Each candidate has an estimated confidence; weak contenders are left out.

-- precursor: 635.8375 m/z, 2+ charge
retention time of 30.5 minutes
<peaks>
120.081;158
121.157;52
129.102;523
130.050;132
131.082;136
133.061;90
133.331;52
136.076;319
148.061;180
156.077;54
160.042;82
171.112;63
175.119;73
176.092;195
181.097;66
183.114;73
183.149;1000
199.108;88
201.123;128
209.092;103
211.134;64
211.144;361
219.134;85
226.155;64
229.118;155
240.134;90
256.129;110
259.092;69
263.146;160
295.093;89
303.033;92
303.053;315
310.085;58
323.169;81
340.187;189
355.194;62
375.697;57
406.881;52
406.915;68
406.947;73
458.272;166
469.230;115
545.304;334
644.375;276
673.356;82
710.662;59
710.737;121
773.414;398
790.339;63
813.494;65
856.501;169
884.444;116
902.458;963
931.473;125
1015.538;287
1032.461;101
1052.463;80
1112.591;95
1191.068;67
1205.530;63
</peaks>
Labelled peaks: 131.082 (a2) | 175.119 (y1) | 256.129 (b3) | 340.187 (int(PIE)) | 458.272 (y4) | 469.230 (int(PIEE)) | 545.304 (y5) | 644.375 (y6) | 773.414 (y7) | 884.444 (y8-H2O) | 902.458 (y8) | 1015.538 (y9) | 1112.591 (y10)
Leading candidate: SAPIEEVSPVSR - 0.99
Modifications: none; Calculated monoisotopic mass: 1269.6565 Da; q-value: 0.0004; Protein: Epidermal growth factor receptor kinase substrate 8-like protein 2 (EPS8L2, Q9H6S3); Residues: 442-453; Species: Homo sapiens; Neutral mass: 1269.660 Da; Specificity: one end was not made by the enzyme; Stretches of unproven order: S1-A2, P9-S11

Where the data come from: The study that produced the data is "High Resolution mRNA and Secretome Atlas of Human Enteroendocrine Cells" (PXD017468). In terms of species, the sample is from Homo sapiens. Experimental condition: material: organoid conditioned medium; treatment: forskolin; dose: 10 µM; time: 24 h secretion after 5 days differentiation; extract: 10 kDa filtrate, endogenous peptides. Proteins were cut into peptides with trypsin. Spectra were recorded on Q Exactive HF using HCD fragmentation.